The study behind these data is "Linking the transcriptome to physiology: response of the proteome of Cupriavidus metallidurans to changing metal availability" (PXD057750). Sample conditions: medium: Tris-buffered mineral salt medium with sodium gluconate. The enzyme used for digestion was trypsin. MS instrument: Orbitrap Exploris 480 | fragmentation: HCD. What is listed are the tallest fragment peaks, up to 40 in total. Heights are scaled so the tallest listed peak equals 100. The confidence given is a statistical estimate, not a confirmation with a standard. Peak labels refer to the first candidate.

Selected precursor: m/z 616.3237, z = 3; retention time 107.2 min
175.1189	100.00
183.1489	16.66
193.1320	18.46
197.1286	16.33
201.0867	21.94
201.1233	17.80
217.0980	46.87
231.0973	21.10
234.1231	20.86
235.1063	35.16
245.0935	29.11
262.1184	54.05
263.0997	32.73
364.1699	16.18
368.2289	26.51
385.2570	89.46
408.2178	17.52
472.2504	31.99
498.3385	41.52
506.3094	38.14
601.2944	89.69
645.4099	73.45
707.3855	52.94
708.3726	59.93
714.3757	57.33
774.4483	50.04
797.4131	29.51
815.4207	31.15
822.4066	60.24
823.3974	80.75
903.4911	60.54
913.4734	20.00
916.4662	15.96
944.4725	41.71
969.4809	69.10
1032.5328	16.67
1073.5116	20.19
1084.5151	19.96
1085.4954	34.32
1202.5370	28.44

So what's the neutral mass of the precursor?
In daltons, 1845.949, from (m/z − 1.00728) × 3.

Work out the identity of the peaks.
175.1189: y(1)
385.2570: y(3)
193.1320: y(3)²⁺
498.3385: y(4)
645.4099: y(5)
774.4483: y(6)
903.4911: y(7)
1032.5328: y(8)
472.2504: b(4)
601.2944: b(5)
714.3757: b(6)
815.4207: b(7)
408.2178: b(7)²⁺
944.4725: b(8)
1073.5116: b(9)
1202.5370: b(10)
368.2289: y(3)-NH3
797.4131: b(7)-H2O
916.4662: a(8)
201.1233: internal LS
231.0973: internal TE

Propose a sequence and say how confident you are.
RLSDELTEEEFLPLR 0.99
Apparently also in the isolation window: FNFDSNALFR (2+, m/z 615.80): b(2) 262.1184, y(4) 506.3094, y(6) 707.3855, y(7) 822.4066, y(8) 969.4809